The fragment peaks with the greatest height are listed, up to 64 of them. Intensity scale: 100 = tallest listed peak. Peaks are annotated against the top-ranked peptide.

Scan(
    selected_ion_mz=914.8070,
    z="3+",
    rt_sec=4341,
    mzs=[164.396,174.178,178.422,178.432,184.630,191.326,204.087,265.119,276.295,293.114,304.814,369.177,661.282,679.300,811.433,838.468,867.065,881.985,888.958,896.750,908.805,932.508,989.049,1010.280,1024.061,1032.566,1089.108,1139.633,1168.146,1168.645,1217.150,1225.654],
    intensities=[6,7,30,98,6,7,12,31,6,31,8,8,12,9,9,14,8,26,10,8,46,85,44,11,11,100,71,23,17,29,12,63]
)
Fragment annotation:
838.468: y_16 2+
881.985: y_17 2+ +S
932.508: y_18 2+ +T
989.049: y_19 2+ +L
1032.566: y_20 2+ +S
1089.108: y_21 2+ +L
1139.633: y_22 2+ +T
1168.146: y_23 2+ +G
1225.654: y_24 2+ +D
293.114: b_2 +YE
679.300: b_6
1024.061: y_20-NH3 2+
1217.150: y_24-NH3 2+
661.282: b_6-H2O
265.119: a_2
908.805: prec-H2O 3+
1168.645: y_23 2+ isotope
First choice: YEDGTLSLTSTSDLQSGIIKNTASLK
Chance of being right: 90%
Runners-up: none found
Chemical formula: C117H196N30O45
Error: +0.8 ppm
Intensity explained: 73%
Bonds covered: 9 of 25
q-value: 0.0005
Taxon: Homo sapiens
Measured neutral mass: 2741.399 Da

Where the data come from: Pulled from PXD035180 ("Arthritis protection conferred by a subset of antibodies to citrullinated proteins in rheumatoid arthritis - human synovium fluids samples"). Derived from Homo sapiens. Experimental condition: material: synovial fluid, immunoprecipitated; clinical group: rheumatoid arthritis. The protein sample was treated with trypsin for digestion. Instrument: Orbitrap Fusion Lumos, HCD.